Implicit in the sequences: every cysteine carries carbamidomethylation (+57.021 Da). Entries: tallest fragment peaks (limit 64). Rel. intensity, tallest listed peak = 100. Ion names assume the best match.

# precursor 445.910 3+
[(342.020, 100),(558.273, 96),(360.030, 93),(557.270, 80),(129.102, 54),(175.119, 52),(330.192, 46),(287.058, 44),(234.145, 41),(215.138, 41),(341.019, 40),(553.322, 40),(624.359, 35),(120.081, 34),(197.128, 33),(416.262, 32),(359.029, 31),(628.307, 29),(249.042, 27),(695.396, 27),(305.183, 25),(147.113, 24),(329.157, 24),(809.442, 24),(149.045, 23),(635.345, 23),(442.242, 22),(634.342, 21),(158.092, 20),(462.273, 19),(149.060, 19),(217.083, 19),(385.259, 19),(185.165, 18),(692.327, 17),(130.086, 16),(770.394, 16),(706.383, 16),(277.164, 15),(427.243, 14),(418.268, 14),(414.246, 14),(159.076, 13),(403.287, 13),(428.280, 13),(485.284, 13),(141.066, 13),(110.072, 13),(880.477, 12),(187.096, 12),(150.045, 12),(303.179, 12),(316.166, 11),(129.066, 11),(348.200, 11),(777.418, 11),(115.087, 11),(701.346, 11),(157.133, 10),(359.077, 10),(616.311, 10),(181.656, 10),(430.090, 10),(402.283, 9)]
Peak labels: 175.12 -> y1, 303.18 -> y2, 416.26 -> y3, 553.32 -> y4, 277.16 -> y4++, 624.36 -> y5, 695.40 -> y6, 348.20 -> y6++, 809.44 -> y7, 880.48 -> y8, 158.09 -> y1-NH3, 215.14 -> a2, 110.07 -> Imm-H
Ranked matches:
#1 EIVNANAAHLQR (99%)
Modifications: none | Calculated mass: 1334.7055 Da | Share of listed intensity explained: 20% | Cleavages seen: 8 of 11 | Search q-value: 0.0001 | Source protein: Isoniazid-induced protein IniA (iniA, P9WJ99) | Position in protein: 243-254 | Protein's organism: Mycobacterium tuberculosis | Measured neutral mass: 1334.708 Da
Likely interfering peptide: RDGIDAASEIASK, 3+, precursor 444.90. Ions: 147.11 -> y1, 234.15 -> y2, 305.18 -> y3, 329.16 -> b3, 418.27 -> y4, 442.24 -> b4, 557.27 -> b5, 628.31 -> b6, 634.34 -> y6

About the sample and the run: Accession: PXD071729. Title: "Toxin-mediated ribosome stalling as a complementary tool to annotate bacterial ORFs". The biological material was derived from Mycobacterium tuberculosis H37Rv. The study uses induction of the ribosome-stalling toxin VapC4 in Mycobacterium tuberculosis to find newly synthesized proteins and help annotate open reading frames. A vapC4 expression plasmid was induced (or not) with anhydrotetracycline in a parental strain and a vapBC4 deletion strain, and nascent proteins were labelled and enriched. The peptides result from digestion with trypsin. MS used: Orbitrap Eclipse.